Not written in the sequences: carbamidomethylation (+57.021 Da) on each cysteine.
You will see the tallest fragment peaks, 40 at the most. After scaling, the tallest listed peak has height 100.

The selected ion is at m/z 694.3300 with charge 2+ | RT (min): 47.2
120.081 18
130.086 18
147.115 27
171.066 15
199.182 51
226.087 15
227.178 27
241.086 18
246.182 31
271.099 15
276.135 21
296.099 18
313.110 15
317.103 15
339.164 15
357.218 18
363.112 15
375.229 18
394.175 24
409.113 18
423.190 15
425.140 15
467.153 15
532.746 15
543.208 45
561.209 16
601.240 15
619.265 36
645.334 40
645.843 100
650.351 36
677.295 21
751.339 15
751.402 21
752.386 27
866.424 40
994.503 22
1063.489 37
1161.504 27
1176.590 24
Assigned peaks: 199.18 a2 | 866.42 y7 | 645.33 p-H3PO4 2+ | 1063.49 y9-H3PO4 | 619.27 b5-H2O | 650.35 y5 | 246.18 y2 | 147.12 y1 | 227.18 b2 | 1161.50 y9 | 1176.59 y10-H3PO4 | 394.18 b3 | 994.50 y8 | 276.14 FQ internal | 751.40 y6 | 357.22 y3-H2O | 120.08 immonium F | 130.09 y1-NH3 | 375.23 y3
Possible identities:
1) LLS(ph)QDTFQEVK: confident, 99%
Formula: C58H95N14O23P
Explained intensity: 54%
Backbone bonds with an ion: 8 of 10
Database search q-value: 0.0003

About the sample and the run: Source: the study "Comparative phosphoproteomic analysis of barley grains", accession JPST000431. The sample: organism: Hordeum vulgare; material: seed embryo; extract: phosphopeptide enrichment (HAMMOC). Digestion was done with trypsin. Measured on TripleTOF 5600.